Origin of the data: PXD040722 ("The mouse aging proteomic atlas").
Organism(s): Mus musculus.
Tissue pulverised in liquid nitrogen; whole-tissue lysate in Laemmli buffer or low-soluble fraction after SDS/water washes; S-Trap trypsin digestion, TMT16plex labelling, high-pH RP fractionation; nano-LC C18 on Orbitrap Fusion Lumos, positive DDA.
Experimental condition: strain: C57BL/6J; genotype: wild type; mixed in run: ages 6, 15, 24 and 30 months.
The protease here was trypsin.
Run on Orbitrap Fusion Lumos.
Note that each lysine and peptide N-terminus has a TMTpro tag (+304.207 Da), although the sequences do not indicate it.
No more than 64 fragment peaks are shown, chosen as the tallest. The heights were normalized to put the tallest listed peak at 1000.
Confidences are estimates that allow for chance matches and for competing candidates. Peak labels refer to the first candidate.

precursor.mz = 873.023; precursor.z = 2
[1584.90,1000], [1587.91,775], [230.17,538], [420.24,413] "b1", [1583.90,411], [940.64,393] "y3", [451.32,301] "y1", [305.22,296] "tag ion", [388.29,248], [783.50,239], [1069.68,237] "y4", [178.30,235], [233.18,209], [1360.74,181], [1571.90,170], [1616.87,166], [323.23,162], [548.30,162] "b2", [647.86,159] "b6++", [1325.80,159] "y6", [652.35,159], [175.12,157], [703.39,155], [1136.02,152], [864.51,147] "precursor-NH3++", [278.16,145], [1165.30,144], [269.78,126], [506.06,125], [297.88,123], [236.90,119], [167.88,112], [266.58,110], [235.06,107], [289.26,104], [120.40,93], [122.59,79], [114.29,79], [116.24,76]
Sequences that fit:
1) DQQEGKK (confidence 95%)
Molecular formula: C57[13C]21H132N14[15N]6O23 | Calculated mass: 1744.0301 Da | Bonds covered: 5 of 6 | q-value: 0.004 | From protein: ATP-dependent RNA helicase DDX1 (Ddx1, Q91VR5) | Protein's organism: Mus musculus | Neutral mass: 1744.031 Da